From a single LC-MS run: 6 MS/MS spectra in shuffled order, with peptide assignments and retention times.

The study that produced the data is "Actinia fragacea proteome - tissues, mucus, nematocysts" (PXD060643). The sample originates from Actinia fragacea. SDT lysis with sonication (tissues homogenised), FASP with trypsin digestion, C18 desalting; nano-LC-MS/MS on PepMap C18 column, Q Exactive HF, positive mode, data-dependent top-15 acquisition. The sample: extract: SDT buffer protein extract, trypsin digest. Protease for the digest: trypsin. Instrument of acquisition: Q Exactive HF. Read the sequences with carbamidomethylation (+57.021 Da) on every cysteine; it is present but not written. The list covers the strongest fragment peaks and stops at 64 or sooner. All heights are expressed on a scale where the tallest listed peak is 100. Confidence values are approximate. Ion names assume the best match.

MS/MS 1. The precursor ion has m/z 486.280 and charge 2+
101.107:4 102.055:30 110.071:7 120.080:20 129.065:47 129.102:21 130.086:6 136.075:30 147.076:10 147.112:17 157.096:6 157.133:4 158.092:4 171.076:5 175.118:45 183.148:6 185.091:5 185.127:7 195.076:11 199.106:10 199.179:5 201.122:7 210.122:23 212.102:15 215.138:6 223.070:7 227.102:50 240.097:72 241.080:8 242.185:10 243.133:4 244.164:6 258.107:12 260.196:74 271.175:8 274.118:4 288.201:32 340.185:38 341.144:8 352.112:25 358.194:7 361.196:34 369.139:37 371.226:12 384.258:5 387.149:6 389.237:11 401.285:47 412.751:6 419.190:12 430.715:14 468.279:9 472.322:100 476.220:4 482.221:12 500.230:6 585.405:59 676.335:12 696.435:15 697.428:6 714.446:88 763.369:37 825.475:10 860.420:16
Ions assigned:
a1 102.055
int(LA-CO) 157.133
y1-NH3 158.092
y1 175.118
int(LA) 185.127
int(EL-CO) 215.138
b2-H2O 240.097
b2-NH3 241.080
int(EL) 243.133
b2 258.107
y2-NH3 271.175
y2 288.201
b3-H2O 369.139
y3-NH3 384.258
b3 387.149
y3 401.285
y7-H2O²⁺ 412.751
y4 472.322
b4-H2O 482.221
b4 500.230
y5 585.405
y6-H2O 696.435
y6 714.446
y7-NH3 825.475
Peptide candidates: {"EQELALIR": "99%"}
Retention time: 37.6 min

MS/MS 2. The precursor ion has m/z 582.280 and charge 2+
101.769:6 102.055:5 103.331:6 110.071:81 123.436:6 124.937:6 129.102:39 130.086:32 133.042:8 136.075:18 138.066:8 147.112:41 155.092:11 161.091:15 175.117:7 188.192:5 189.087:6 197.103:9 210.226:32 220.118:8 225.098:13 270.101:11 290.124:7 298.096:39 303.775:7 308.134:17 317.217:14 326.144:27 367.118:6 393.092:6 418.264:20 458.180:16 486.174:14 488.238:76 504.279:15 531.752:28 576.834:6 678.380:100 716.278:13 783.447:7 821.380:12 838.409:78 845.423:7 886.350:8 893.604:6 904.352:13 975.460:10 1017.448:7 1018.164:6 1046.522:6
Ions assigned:
imm(H) 110.071
y1-H2O 129.102
y1-NH3 130.086
imm(C(cam)) 133.042
imm(Y) 136.075
y1 147.112
a2 161.091
b2 189.087
int(SH-CO) 197.103
int(SH) 225.098
int(HC-CO) 270.101
int(HC) 298.096
b3-H2O 308.134
y3 317.217
b3 326.144
y4 418.264
a4 458.180
b4 486.174
y8²⁺ 488.238
y9²⁺ 531.752
y6 678.380
y7-NH3 821.380
y7 838.409
b8-H2O 886.350
b8 904.352
y8 975.460
b9 1017.448
Peptide candidates: {"TSHCPYTGLK": "99%"}
Retention time: 13.3 min

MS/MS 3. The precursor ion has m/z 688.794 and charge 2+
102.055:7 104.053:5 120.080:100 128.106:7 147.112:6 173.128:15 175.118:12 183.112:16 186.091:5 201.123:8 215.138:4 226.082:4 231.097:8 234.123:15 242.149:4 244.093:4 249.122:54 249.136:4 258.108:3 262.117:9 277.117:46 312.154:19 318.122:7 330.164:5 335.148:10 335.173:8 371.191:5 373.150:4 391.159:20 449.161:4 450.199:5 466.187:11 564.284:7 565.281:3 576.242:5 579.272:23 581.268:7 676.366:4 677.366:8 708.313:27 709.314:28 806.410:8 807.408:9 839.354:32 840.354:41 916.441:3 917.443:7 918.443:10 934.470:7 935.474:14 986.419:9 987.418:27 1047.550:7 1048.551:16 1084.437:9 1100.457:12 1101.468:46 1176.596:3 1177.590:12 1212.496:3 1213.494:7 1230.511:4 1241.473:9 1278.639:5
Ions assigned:
imm(E) 102.055
imm(M) 104.053
imm(F) 120.080
y1 175.118
int(EN-H2O) 226.082
int(NF-CO) 234.123
int(EN) 244.093
a2 249.122
int(NF) 262.117
b2 277.117
y2-NH3 318.122
y2 335.148
b3-H2O 373.150
b3 391.159
y3-NH3 449.161
y3 466.187
y4 579.272
y5 708.313
y6 839.354
y7 986.419
y8 1100.457
Peptide candidates: {"FENFMELMCR": "99%"}
Another precursor seems to contribute: VTELQEIIDGMK, charge 2, m/z 688.36; its peaks: y1 147.112, b2 201.123, b3 330.164, y3 335.173, y4 450.199, y6 676.366
Retention time: 67.4 min

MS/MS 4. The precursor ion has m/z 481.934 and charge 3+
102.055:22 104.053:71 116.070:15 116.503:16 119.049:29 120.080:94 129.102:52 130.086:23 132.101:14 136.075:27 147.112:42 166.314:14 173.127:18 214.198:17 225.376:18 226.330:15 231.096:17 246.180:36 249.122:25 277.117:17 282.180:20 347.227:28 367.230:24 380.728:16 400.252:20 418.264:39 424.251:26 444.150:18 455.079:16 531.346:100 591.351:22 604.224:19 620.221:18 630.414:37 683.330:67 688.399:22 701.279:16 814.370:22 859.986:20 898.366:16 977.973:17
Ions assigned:
imm(M) 104.053
y1-H2O 129.102
y1-NH3 130.086
y1 147.112
y2 246.180
b3 282.180
y3 347.227
y4-H2O 400.252
y4 418.264
b5 424.251
y5 531.346
y6 630.414
b8 683.330
b9 814.370
Peptide candidates: {"LPAAASGDMVLATVK": "99%"}
Retention time: 49.3 min

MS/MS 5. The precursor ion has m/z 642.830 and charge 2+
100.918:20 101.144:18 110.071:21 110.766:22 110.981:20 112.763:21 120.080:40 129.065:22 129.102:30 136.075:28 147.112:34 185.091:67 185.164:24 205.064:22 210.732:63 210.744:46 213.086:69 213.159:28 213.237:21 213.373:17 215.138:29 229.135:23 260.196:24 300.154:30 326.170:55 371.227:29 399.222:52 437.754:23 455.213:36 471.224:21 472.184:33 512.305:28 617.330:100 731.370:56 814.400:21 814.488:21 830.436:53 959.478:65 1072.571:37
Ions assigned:
y1-H2O 129.102
y1 147.112
a2 185.091
b2 213.086
y2 260.196
b3 326.170
y3-H2O 371.227
b4 455.213
int(PMEI) 471.224
int(NPME) 472.184
y5 617.330
y6 731.370
y7 830.436
y8 959.478
y9 1072.571
Peptide candidates: {"DPLEVNPMEIK": "99%"}
Retention time: 53.5 min

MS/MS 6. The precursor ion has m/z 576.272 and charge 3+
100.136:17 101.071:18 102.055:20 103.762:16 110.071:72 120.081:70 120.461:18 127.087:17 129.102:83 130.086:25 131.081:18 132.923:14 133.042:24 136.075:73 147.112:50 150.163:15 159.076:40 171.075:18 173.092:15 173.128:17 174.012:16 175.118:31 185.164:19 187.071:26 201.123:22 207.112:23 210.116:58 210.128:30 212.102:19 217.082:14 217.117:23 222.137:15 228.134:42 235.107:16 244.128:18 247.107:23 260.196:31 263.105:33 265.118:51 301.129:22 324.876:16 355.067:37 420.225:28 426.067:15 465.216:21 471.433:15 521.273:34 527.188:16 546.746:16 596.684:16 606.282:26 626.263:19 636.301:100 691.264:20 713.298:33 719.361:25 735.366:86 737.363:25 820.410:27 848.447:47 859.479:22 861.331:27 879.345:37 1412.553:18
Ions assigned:
imm(E) 102.055
y1-H2O 129.102
y1-NH3 130.086
a2 131.081
imm(C(cam)) 133.042
y1 147.112
b2 159.076
y2 260.196
y3 420.225
y4 521.273
y5 636.301
b6 691.264
y6 735.366
y7 848.447
b8-H2O 861.331
b8 879.345
Peptide candidates: {"TGEKDCTSLVDTCLK": "99%"}
Retention time: 29.9 min